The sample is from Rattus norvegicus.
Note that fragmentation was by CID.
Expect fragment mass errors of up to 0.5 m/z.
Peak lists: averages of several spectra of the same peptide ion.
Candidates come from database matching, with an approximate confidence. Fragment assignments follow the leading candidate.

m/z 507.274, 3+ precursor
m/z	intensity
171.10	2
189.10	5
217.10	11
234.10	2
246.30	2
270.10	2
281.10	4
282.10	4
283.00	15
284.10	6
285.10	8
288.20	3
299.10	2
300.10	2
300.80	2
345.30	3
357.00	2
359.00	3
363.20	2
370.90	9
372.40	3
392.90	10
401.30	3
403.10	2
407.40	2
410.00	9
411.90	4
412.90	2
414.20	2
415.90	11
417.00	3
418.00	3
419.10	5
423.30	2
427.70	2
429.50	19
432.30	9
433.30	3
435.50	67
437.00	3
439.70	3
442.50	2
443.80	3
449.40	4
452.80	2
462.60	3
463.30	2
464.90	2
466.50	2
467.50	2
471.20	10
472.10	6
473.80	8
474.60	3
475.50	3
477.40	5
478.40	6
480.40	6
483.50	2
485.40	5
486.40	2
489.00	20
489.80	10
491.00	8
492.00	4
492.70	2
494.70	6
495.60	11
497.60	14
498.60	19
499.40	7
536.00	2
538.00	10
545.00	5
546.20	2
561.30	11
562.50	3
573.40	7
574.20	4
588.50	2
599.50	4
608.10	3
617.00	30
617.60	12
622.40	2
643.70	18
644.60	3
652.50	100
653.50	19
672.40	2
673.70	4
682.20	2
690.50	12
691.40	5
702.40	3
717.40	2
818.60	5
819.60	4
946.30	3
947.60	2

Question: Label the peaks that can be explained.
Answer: 189.10 = a2, 217.10 = b2, 288.20 = b3, 345.30 = y3, 392.90 = b11+++, 410.00 = y7++, 415.90 = b8++, 432.30 = y4, 433.30 = y4 isotope, 435.50 = y12+++, 471.20 = b9-H2O++, 473.80 = y8++, 538.00 = y9++, 561.30 = y5, 573.40 = y10++, 617.00 = y11++, 652.50 = y12++, 672.40 = y6-H2O, 690.50 = y6, 691.40 = y6 isotope, 702.40 = b7, 818.60 = y7, 819.60 = y7 isotope

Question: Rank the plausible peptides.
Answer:
#1 SEASAKKKEESVAR - 0.99

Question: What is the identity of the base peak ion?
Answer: m/z 652.50 corresponds to y12++, i.e. the last 12 residues (ASAKKKEESVAR), charge 2+.

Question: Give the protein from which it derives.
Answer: Secretogranin-1 (Chgb, O35314), residues 202 to 215.

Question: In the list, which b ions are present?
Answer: b2, b3, b7, b8 and b11.